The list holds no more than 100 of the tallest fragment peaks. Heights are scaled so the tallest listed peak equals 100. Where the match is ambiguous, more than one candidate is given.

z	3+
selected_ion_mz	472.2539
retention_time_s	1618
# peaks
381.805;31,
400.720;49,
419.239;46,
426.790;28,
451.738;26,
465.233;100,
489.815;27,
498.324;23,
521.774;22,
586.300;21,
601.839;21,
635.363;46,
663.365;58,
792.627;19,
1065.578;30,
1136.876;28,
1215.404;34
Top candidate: RVYPFHEIEPK (very high)
Mods: none | Calculated monoisotopic mass: 1413.7405 Da | Precursor error: -0.4 ppm | Intensity explained: 56% | Bonds covered: 6 of 10 | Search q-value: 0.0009 | Residues the ladder does not order: R1-Y3, P4-F5, P10-K11
Annotated peaks:
- 465.23: b7++
- 663.37: b5
- 400.72: b6++
- 419.24: b3
- 635.36: a5
- 521.77: b8++
- 586.30: b9++

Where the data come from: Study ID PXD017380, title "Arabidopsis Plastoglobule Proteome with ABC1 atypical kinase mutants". This one is from Arabidopsis thaliana. Conditions of this sample: strain: Col-0; time: 2.5 weeks growth; medium: soil, 16 hour photoperiod. Cleavage enzyme: trypsin. These spectra were measured on Q Exactive.